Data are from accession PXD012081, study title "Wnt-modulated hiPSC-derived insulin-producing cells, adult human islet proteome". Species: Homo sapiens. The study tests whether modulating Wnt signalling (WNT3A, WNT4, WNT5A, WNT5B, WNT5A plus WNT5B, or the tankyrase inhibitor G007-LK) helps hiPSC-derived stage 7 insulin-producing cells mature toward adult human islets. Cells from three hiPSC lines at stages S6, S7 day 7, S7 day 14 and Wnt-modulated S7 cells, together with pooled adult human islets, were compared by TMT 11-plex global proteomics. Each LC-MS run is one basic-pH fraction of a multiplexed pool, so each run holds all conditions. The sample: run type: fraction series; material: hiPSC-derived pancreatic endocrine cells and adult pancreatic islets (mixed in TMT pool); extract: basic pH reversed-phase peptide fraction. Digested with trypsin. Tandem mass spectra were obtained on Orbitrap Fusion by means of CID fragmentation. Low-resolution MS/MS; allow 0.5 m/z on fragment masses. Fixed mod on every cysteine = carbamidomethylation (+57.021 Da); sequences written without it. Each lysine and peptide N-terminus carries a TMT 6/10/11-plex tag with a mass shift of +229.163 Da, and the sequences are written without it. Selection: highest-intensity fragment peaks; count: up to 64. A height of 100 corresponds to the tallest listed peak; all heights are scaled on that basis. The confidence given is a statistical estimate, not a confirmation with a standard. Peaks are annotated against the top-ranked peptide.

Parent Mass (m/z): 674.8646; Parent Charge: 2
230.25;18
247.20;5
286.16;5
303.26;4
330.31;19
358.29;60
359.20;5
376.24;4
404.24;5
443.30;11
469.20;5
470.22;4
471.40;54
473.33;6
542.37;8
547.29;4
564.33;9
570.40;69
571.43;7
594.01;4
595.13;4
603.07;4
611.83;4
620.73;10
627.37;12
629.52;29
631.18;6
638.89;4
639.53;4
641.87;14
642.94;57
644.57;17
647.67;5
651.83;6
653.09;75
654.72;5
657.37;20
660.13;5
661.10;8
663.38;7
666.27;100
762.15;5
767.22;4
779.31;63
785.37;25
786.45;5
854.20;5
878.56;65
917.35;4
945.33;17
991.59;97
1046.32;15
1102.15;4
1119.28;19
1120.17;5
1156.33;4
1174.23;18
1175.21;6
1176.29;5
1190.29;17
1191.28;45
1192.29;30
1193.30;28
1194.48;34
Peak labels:
y2-NH3	286.16
y2	303.26
a1	330.31
b1	358.29
b1 iso1	359.20
y3	404.24
a2	443.30
b2	471.40
a3	542.37
y4-NH3	547.29
y4	564.33
b3	570.40
b3 iso1	571.43
y5-H2O	660.13
parent-H2O^2+	666.27
y6	779.31
b5	785.37
b5 iso1	786.45
y7	878.56
b6	945.33
y8	991.59
b7	1046.32
Best match: QLVTNCTQR
Assignment confidence: near certain
PTMs: only the fixed ones; Monoisotopic mass: 1347.7132 Da; Explained intensity: 53%; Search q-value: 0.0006; From protein: G protein-coupled receptor kinase 6 (GRK6, P43250); Protein positions: 124-132; Precursor neutral mass: 1347.715 Da